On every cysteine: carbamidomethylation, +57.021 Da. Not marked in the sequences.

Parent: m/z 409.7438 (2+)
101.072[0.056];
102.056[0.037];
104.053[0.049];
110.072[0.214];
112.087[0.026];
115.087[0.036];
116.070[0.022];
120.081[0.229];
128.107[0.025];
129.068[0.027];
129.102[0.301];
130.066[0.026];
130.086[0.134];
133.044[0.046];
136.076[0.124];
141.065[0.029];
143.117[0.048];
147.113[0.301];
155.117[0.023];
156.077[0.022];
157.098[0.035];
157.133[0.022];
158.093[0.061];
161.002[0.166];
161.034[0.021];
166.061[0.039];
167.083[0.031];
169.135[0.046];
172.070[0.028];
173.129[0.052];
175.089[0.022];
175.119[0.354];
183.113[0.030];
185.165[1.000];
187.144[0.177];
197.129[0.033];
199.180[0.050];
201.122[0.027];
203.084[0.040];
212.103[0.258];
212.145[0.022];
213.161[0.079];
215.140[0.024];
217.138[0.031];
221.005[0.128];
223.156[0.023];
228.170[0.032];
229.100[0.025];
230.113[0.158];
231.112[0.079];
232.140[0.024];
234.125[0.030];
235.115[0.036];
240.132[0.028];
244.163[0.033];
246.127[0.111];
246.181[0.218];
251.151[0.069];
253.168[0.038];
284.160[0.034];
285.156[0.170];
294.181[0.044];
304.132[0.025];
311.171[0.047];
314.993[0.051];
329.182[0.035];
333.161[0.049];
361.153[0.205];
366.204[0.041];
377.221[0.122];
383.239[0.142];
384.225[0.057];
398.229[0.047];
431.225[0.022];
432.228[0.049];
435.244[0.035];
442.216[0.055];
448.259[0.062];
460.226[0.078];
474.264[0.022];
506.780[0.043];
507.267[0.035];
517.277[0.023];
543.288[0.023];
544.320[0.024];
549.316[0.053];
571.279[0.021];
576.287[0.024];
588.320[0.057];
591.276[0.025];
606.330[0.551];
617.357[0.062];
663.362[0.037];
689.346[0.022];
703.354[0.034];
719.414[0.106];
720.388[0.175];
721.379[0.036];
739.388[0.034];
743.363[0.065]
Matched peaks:
* 147.113 = y1
* 246.181 = y2
* 377.221 = y3
* 448.259 = y4
* 549.316 = y5
* 606.330 = y6
* 719.414 = y7
* 213.161 = b2
* 129.102 = y1-18
* 130.086 = y1-17
* 228.170 = y2-18
* 588.320 = y6-18
* 185.165 = a2
* 212.103 = internal-GTA-18
* 230.113 = internal-GTA
* 304.132 = internal-TAM
* 361.153 = internal-GTAM
* 104.053 = immonium M
Top hit: VIGTAMVK - very high, 99%
Formula: C36H67N9O10S | Theoretical neutral mass: 817.4732 Da | Mass error: -0.1 ppm | Matched intensity: 45% | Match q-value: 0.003 | Observed mass: 817.473 Da | Order not shown by the fragments: none

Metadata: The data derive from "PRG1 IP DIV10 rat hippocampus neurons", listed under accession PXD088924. The sample originates from Rattus norvegicus. Sample details: material: primary hippocampal neurons, immunoprecipitate; time: 10 days in vitro. Enzymatic digestion was performed using trypsin. Spectrometer: Q Exactive HF-X. Fragments with a clear isotope pattern were recalculated as singly charged ions.